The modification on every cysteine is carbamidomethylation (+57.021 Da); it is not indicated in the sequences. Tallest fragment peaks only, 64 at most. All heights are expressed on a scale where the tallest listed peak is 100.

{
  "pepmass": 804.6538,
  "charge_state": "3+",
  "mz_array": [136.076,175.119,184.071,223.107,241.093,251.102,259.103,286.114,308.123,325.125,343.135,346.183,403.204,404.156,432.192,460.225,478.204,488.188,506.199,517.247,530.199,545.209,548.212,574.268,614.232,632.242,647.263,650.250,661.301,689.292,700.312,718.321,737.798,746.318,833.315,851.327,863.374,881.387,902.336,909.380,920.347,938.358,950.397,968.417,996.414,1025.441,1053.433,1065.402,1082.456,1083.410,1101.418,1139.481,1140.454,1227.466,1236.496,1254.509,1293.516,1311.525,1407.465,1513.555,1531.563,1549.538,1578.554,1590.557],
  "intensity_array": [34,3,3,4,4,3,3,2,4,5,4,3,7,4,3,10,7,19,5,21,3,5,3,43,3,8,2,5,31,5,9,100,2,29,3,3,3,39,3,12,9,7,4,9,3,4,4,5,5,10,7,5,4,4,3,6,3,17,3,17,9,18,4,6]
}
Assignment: GGGGGGYGSGGSSYGS(+27.99)GGGSYGSGGGGGGGR
Est. probability: 0.90
Other possibilities: -
Modifications: formylation on S16; Elemental formula: C94H134N34O42; Calculated monoisotopic mass: 2410.9395 Da; Precursor error: +0.0 ppm; Backbone bonds with an ion: 21 of 30; From protein: Keratin, type II cytoskeletal 1 (KRT1, P04264); Organism: Homo sapiens; Order taken from the database: G8-S9, G10-S12
Fragment matches: 136.08 Imm-Y, 175.12 y1+, 223.11 internal SY-CO, 251.10 internal SY, 259.10 internal GSGG, 286.11 b5+, 308.12 internal YGS, 325.13 b6-H2O+, 343.14 b6+, 346.18 y4+, 403.20 y5+, 432.19 y11-H2O++, 460.23 y6+, 478.20 a7+, 488.19 b7-H2O+, 506.20 b7+, 517.25 y7+, 545.21 b8-H2O+, 574.27 y8+, 632.24 b9-H2O+, 647.26 y17-H2O++, 650.25 b9+, 661.30 y9+, 700.31 y10-H2O+, 718.32 y10+, 737.80 y18++, 833.32 b12-H2O+, 851.33 b12+, 863.37 y11-H2O+, 881.39 y11+, 920.35 b13-H2O+, 938.36 b13+, 950.40 y12-H2O+, 968.42 y12+, 1025.44 y13+, 1082.46 y14+, 1083.41 b14-H2O+, 1101.42 b14+, 1139.48 y15+, 1236.50 y16-H2O+, 1254.51 y16+, 1293.52 y17-H2O+, 1311.53 y17+, 1513.56 b20-H2O+, 1531.56 b20+

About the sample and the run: Sampled organism(s): Mus musculus. Sample conditions: material: CD4+ effector T cells; extract: Strep-Tactin affinity purification of PD-1 complexes. Peptides were generated by digestion with trypsin. The measurements were made on Orbitrap Fusion Lumos. These are deconvoluted peaks, so an ion of higher charge, the precursor included, can appear at its 1+ m/z.